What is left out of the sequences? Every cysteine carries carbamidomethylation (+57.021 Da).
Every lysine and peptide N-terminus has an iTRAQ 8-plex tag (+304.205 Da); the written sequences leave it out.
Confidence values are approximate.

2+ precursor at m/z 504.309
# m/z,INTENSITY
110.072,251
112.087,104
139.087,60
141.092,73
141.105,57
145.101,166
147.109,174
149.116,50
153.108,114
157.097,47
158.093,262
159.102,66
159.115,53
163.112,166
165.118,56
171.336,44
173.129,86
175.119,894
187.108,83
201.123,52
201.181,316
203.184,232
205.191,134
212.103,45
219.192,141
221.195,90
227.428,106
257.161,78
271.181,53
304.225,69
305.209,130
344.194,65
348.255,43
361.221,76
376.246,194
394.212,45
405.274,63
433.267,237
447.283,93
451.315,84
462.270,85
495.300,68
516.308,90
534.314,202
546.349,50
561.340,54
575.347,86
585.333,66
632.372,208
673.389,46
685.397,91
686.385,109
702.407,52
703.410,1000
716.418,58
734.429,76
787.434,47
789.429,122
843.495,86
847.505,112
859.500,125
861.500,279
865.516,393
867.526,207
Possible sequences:
* AASISVR (0.98)
Chemical formula: C36[13C]7H78N13[15N]O13 | Theoretical neutral mass: 1006.6078 Da | Explained intensity: 30% | Protein: Hydroxymethylglutaryl-CoA lyase, mitochondrial (HMGCL, A0A8C2SJ63) | Position in protein: 184-190 | Organism: Capra hircus
Peak assignments:
112.09: Imm-R-NH3
158.09: y1-NH3
175.12: y1
257.16: y2-NH3
305.21: intact tag
344.19: y3-NH3
348.26: a1
361.22: y3
376.25: b1
447.28: b2
495.30: p-H2O^2
516.31: b3-H2O
534.31: b3
561.34: y5
632.37: y6
716.42: b5-H2O
734.43: b5

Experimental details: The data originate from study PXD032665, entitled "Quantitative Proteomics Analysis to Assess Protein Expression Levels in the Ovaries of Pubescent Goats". Species: Capra hircus. Experimental condition: strain: Anhui white goat; material: ovary; itraq mix: prepubertal and pubertal ovaries. The enzyme used for digestion was trypsin. The data come from Q Exactive HF.